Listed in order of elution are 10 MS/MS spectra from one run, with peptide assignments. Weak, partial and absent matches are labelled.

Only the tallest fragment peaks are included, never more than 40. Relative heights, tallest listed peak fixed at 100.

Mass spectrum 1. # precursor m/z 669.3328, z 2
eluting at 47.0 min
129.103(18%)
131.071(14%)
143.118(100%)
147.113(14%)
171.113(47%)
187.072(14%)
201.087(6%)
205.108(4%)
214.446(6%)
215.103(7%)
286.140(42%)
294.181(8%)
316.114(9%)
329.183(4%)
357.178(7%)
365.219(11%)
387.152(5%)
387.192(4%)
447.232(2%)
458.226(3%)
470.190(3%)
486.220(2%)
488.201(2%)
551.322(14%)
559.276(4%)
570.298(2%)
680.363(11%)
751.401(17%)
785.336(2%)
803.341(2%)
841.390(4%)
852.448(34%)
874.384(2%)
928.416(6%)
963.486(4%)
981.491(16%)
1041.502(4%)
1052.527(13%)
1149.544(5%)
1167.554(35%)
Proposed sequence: AVDAETAEK[Carboxymethyl]AFK (moderate)
Peak labels: {"147.113": "y1", "294.181": "y2", "365.219": "y3", "551.322": "y4", "680.363": "y5", "751.401": "y6", "852.448": "y7", "981.491": "y8", "1052.527": "y9", "1167.554": "y10", "171.113": "b2", "286.140": "b3", "357.178": "b4", "486.220": "b5", "129.103": "y1-H2O", "963.486": "y8-H2O", "1149.544": "y10-H2O", "143.118": "a2", "329.183": "a4", "458.226": "a5", "187.072": "int. DA", "201.087": "int. AE", "215.103": "int. VD", "316.114": "int. DAE"}

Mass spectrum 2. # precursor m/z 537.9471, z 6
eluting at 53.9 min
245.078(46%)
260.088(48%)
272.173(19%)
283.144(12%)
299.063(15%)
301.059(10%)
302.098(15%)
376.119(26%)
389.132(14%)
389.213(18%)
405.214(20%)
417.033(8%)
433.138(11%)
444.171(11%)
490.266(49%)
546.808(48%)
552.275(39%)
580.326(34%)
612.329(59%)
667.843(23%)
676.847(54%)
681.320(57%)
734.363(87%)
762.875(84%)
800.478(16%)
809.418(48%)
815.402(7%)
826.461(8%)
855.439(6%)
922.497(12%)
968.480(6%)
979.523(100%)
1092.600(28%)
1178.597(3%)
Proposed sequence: no confident match

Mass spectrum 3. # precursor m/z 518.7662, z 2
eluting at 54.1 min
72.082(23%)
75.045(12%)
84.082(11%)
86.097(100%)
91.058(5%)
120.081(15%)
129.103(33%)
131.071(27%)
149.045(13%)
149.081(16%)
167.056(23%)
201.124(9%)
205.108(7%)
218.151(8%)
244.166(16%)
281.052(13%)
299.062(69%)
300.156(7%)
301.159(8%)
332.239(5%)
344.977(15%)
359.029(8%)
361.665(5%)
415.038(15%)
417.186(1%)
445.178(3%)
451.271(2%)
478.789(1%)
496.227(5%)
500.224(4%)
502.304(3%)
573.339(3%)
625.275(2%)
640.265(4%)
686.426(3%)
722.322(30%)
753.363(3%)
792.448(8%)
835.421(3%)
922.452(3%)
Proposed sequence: LSIPESMMK isolated at M+1 (high)
Cleavages seen: 5 of 8 | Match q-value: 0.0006
Peak labels: {"496.227": "y4", "625.275": "y5", "722.322": "y6", "361.665": "y6++", "922.452": "y8", "201.124": "b2", "129.103": "y1-H2O", "445.178": "int. PESM", "84.082": "imm(K-NH3)", "86.097": "imm(L/I)"}

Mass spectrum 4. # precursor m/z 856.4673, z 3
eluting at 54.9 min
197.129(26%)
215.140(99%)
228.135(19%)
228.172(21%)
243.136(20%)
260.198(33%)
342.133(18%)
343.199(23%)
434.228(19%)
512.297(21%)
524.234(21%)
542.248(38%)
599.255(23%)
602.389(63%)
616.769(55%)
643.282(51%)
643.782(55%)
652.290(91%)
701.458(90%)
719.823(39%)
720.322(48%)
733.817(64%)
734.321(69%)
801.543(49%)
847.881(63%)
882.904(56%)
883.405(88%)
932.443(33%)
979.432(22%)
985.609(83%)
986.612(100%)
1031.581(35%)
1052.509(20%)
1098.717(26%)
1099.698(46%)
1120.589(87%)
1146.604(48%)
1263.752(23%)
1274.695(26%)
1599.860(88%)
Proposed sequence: VVKPDETVVPEVKDGYSVIHLSR isolated at M+1 (high)
Cleavages seen: 5 of 22 | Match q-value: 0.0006
Peak labels: {"512.297": "y4", "1146.604": "y10", "1274.695": "y11", "1599.860": "y14", "1120.589": "y20++"}

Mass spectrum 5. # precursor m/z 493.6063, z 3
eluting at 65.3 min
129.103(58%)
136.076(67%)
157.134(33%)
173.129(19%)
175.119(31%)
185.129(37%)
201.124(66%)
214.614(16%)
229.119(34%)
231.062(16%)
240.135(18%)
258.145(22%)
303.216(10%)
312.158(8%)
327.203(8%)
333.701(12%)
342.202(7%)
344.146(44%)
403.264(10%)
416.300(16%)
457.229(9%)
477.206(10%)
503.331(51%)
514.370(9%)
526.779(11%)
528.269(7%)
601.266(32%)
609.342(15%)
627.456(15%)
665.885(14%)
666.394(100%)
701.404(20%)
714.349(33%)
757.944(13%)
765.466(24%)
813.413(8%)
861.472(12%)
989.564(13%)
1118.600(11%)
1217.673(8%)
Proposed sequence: TVTAMD[Dehydrated]IVYSLKR (low); else TVT[Dehydrated]AMDIVYSLKR (very low)
Peak labels under the best match: {"175.119": "y1", "303.216": "y2", "416.300": "y3", "503.331": "y4", "666.394": "y5", "333.701": "y5++", "765.466": "y6", "201.124": "b2", "601.266": "b6", "714.349": "b7", "813.413": "b8", "173.129": "a2", "136.076": "imm(Y)"}

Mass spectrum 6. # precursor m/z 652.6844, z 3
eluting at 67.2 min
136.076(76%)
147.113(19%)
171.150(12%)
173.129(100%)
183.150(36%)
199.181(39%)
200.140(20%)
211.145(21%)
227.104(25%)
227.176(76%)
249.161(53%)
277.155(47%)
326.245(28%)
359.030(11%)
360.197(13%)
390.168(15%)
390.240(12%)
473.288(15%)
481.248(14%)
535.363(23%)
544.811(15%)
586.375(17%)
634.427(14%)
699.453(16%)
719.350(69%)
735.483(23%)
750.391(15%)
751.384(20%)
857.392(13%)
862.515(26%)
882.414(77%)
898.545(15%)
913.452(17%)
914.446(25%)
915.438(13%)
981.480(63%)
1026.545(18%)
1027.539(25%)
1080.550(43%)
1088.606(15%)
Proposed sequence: SIPLTESEAEYTVFLKK isolated at M+1 (high)
Cleavages seen: 5 of 16 | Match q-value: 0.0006
Peak labels: {"147.113": "y1", "535.363": "y4", "634.427": "y5", "735.483": "y6", "898.545": "y7", "173.129": "a2", "136.076": "imm(Y)"}

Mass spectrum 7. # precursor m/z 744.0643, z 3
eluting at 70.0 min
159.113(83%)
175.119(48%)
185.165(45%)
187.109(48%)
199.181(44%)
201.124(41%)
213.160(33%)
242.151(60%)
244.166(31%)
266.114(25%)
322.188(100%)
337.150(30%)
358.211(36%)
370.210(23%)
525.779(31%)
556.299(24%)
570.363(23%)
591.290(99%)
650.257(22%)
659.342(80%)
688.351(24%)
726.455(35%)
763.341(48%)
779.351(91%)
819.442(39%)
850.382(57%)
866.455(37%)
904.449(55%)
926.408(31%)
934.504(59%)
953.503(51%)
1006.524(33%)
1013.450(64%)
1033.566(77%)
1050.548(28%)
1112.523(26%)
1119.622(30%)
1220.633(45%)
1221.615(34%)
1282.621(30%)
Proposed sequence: LLNGTPLFGPP[Oxidation]GPPAAASPFHR (low)
Peak labels: {"175.119": "y1", "556.299": "y4", "953.503": "y9", "1050.548": "y10", "525.779": "y10++", "1220.633": "y12", "659.342": "y13++", "866.455": "y17++", "199.181": "a2", "358.211": "int. PLF"}

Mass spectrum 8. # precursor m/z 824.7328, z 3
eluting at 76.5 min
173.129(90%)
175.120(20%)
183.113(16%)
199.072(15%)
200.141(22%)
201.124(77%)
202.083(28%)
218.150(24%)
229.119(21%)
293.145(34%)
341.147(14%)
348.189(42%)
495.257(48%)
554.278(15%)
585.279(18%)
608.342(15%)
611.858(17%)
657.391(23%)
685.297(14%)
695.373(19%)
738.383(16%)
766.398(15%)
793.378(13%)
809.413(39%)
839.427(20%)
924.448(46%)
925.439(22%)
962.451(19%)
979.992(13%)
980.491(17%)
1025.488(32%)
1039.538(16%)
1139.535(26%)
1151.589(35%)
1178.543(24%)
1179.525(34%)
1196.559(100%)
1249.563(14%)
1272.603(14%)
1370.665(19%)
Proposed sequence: SLFGNSNLQSNIGNTDNSLFGGSK isolated at M+1 (high)
Cleavages seen: 10 of 23 | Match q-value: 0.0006
Peak labels: {"495.257": "y5", "608.342": "y6", "695.373": "y7", "809.413": "y8", "924.448": "y9", "1025.488": "y10", "1139.535": "y11", "1196.559": "y12", "201.124": "b2", "348.189": "b3", "1178.543": "y12-H2O", "1179.525": "y12-NH3", "183.113": "b2-H2O", "173.129": "a2", "202.083": "int. NS"}

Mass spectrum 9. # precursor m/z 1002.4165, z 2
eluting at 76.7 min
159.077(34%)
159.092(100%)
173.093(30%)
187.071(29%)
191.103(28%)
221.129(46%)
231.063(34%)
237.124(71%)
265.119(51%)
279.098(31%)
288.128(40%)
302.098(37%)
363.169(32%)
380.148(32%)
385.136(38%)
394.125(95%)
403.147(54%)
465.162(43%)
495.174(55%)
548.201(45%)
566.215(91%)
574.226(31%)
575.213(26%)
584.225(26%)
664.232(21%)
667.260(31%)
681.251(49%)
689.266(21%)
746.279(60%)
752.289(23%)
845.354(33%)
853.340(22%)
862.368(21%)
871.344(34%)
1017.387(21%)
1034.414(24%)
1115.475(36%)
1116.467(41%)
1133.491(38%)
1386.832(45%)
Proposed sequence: QYANDNGVDGVWTYDDAT (high)
Cleavages seen: 6 of 17 | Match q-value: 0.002 | Specificity: one end was not made by the enzyme
Peak labels: {"191.103": "y2", "584.225": "y5", "871.344": "y7", "363.169": "b3", "862.368": "b8", "1034.414": "b10", "1133.491": "b11", "173.093": "y2-H2O", "403.147": "y4-H2O", "566.215": "y5-H2O", "667.260": "y6-H2O", "853.340": "y7-H2O", "574.226": "b5-H2O", "575.213": "b5-NH3", "689.266": "b6-NH3", "746.279": "b7-NH3", "845.354": "b8-NH3", "1017.387": "b10-NH3", "1115.475": "b11-H2O", "1116.467": "b11-NH3", "159.077": "int. DA-CO", "187.071": "int. DA", "231.063": "int. DD", "237.124": "int. TY-CO", "265.119": "int. TY", "279.098": "int. YD", "302.098": "int. DDA", "380.148": "int. TYD", "394.125": "int. YDD", "465.162": "int. YDDA", "495.174": "int. TYDD", "159.092": "imm(W)"}

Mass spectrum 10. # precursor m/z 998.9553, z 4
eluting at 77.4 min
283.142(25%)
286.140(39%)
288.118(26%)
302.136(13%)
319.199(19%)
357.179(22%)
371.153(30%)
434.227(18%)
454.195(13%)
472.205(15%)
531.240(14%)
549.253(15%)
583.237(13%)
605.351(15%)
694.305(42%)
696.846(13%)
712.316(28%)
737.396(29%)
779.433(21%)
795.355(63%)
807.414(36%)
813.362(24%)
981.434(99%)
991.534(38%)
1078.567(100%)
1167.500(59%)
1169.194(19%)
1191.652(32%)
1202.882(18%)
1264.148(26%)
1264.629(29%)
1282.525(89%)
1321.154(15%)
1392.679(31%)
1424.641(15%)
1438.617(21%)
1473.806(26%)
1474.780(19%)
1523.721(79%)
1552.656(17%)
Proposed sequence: none found

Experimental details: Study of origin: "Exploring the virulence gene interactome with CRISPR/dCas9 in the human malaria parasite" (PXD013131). Sample origin: Plasmodium falciparum 3D7. The study identifies proteins associated with var virulence gene regulatory elements in Plasmodium falciparum by targeting a tagged, catalytically inactive Cas9 to var promoters or introns, cross-linking, and immunoprecipitating chromatin for label-free proteomics. A non-targeted dCas9 strain served as background control, with replicate immunoprecipitations per strain. Experimental condition: strain: 3D7. Enzyme: trypsin. Acquisition: HCD on Q Exactive HF-X.